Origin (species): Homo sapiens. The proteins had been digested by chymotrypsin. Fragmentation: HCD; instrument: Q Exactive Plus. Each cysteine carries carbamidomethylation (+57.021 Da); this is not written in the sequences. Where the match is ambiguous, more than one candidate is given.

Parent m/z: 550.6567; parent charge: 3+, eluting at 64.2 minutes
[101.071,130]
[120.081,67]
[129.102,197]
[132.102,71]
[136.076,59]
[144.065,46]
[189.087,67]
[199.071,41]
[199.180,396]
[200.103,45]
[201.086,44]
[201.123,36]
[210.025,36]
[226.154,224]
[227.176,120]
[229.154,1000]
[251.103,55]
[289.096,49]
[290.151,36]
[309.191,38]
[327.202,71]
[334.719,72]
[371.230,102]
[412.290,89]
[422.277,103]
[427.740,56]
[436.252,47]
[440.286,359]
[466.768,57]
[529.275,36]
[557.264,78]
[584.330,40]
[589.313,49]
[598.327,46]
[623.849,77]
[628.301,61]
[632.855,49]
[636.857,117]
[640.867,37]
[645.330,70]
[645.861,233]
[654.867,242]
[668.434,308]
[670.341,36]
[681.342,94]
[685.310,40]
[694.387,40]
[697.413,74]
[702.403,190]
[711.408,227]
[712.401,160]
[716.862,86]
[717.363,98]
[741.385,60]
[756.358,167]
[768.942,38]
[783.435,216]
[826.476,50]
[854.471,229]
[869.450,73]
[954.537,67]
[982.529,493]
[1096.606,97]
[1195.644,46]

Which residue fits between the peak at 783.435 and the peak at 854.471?
A gap of 71.036 fits alanine (A), residue mass 71.037.

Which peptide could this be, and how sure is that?
LLSRSPEAQPKTLPL
Assignment confidence: confident, 99%

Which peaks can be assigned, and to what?
132.10 -> y1, 229.15 -> y2, 668.43 -> y6, 334.72 -> y6^2+, 712.40 -> y13^2+, 768.94 -> y14^2+, 227.18 -> b2, 783.44 -> b7, 854.47 -> b8, 427.74 -> b8^2+, 982.53 -> b9, 654.87 -> b12^2+, 711.41 -> b13^2+, 645.86 -> b12-H2O^2+, 702.40 -> b13-H2O^2+, 199.18 -> a2, 826.48 -> a8, 954.54 -> a9, 200.10 -> int AQ, 201.09 -> int EA, 201.12 -> int LS, 226.15 -> int PK, 309.19 -> int PKT-H2O, 327.20 -> int PKT, 440.29 -> int PKTL, 101.07 -> imm(Q)

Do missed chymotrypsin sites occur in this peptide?
Yes; the enzyme missed 2, after L1 and L2.

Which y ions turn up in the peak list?
y1, y2, y6, y13 and y14.

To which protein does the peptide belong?
Double-stranded RNA-specific adenosine deaminase (ADAR, P55265), residues 821 to 835.

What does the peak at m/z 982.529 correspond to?
m/z 982.529: b9, the first 9 residues (LLSRSPEAQ), charge 1+.